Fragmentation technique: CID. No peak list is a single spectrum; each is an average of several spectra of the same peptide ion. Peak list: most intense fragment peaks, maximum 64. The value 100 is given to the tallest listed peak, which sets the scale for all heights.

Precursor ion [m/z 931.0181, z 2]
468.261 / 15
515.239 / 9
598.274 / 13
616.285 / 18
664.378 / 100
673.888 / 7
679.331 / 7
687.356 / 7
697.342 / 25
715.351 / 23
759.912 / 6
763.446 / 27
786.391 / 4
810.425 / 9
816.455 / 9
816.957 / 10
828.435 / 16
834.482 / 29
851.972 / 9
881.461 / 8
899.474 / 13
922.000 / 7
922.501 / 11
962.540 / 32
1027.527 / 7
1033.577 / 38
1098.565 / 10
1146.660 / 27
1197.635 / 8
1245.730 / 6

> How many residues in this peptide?
The peptide has 19 residues.

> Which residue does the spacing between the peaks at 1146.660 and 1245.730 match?
With a residue mass of 99.068, valine (V) matches the gap of 99.070.

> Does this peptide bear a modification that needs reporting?
None to report.

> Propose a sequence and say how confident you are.
SAALGDTVLAQAVPVHVGR, 0.99

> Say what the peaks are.
468.26 -> y4, 515.24 -> b6, 598.27 -> b7-H2O, 616.29 -> b7, 664.38 -> y6, 673.89 -> y13++, 687.36 -> a8, 697.34 -> b8-H2O, 715.35 -> b8, 759.91 -> y15++, 763.45 -> y7, 810.43 -> b9-H2O, 816.46 -> y16++, 816.96 -> y16++ isotope, 828.44 -> b9, 834.48 -> y8, 851.97 -> y17++, 881.46 -> b10-H2O, 899.47 -> b10, 922.00 -> precursor-H2O++, 922.50 -> precursor-H2O++ isotope, 962.54 -> y9, 1027.53 -> b11, 1033.58 -> y10, 1098.57 -> b12, 1146.66 -> y11, 1197.64 -> b13, 1245.73 -> y12